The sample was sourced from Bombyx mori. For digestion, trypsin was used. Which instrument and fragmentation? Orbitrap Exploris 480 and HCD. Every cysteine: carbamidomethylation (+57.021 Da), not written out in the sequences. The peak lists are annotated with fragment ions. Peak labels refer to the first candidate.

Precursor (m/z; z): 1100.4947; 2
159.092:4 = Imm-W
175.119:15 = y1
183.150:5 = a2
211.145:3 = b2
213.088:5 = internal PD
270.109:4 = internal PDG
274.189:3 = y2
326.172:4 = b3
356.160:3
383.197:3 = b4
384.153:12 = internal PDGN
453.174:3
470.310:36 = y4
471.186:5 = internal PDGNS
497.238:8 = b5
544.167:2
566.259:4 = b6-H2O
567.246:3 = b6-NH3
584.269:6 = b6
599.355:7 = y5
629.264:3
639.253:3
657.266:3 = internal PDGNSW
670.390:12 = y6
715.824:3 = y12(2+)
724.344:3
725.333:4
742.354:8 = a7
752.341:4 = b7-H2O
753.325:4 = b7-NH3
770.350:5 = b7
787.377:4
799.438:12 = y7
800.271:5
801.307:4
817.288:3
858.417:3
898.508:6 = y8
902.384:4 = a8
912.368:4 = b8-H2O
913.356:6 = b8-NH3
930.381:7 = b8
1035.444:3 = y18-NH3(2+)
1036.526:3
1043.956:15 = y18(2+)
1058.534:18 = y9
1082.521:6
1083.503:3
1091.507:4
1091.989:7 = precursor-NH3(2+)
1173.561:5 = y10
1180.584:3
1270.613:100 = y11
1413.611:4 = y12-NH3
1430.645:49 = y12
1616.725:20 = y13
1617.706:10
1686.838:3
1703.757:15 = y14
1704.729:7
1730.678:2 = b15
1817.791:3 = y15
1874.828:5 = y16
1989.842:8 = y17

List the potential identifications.
1. LPDGNSWCPDCVEAEPVVR	secure

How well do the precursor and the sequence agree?
Since the calculated m/z is 1100.4935, the error works out to +1.1 ppm.

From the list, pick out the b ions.
b2, b3, b4, b5, b6, b7, b8 and b15.